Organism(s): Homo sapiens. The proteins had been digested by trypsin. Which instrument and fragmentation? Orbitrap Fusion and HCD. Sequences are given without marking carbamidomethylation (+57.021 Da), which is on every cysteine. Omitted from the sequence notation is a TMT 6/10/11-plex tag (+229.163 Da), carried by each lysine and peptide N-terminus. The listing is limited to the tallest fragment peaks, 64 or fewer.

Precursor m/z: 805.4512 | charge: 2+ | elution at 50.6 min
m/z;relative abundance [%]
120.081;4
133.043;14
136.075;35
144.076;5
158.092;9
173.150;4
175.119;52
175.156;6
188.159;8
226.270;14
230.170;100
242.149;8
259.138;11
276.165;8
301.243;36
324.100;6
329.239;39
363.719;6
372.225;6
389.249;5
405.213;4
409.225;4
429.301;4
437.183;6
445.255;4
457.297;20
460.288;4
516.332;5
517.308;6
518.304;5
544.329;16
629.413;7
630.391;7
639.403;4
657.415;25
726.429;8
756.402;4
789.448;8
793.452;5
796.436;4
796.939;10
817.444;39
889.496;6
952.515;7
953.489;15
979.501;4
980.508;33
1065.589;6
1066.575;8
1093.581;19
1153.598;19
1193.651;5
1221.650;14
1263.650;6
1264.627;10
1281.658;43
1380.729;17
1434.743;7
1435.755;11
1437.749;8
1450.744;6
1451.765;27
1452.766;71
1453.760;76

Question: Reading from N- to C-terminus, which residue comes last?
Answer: It is arginine (R).

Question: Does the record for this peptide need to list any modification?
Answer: No, none to report.

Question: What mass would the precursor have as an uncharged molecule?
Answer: 1608.888 Da. Working: subtract the proton mass 1.00728 from the m/z, then multiply by 2.

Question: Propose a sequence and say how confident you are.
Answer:
#1 VQSLCYLQLTR (confidence 0.99)

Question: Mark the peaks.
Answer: 133.043 (imm. C(cam)), 136.075 (imm. Y), 158.092 (y(1)-NH3), 175.119 (y(1)), 230.170 (cleaved tag), 242.149 (int LQ), 259.138 (y(2)-NH3), 276.165 (y(2)), 301.243 (a(1)), 324.100 (int CY), 329.239 (b(1)), 372.225 (y(3)-NH3), 389.249 (y(3)), 405.213 (int YLQ), 429.301 (a(2)), 437.183 (int LCY), 457.297 (b(2)), 516.332 (a(3)), 517.308 (y(4)), 544.329 (b(3)), 629.413 (a(4)), 630.391 (y(5)), 639.403 (b(4)-H2O), 657.415 (b(4)), 789.448 (a(5)), 793.452 (y(6)), 796.436 (p-H2O^2), 796.939 (p-NH3^2), 817.444 (b(5)), 952.515 (a(6)), 953.489 (y(7)), 980.508 (b(6)), 1065.589 (a(7)), 1066.575 (y(8)), 1093.581 (b(7)), 1153.598 (y(9)), 1193.651 (a(8)), 1221.650 (b(8)), 1263.650 (y(10)-H2O), 1264.627 (y(10)-NH3), 1281.658 (y(10))

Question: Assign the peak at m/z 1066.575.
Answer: m/z 1066.575: y(8), the last 8 residues (LCYLQLTR), charge 1+.

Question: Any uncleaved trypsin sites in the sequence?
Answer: Missed cleavages: none.

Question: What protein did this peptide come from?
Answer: WD repeat and FYVE domain-containing protein 1 (WDFY1, Q8IWB7), residues 245 to 255.